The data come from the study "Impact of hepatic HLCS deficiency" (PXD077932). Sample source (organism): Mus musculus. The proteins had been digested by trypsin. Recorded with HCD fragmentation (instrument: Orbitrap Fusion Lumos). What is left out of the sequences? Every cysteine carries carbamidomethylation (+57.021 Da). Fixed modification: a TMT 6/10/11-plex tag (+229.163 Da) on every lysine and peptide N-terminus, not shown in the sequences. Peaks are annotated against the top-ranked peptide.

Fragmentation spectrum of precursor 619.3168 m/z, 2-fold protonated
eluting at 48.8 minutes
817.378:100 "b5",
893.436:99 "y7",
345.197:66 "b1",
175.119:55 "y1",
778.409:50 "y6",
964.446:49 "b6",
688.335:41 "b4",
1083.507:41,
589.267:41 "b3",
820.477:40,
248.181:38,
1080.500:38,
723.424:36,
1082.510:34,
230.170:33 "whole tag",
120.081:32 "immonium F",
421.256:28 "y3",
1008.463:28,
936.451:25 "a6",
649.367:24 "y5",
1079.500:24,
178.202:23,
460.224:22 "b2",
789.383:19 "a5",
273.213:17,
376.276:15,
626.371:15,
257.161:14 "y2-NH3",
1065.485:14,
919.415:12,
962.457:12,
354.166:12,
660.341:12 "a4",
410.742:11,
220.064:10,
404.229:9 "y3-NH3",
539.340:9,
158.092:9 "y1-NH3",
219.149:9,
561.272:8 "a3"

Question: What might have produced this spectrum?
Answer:
- N[Deamidated]DEVEFVR	very strong, 99%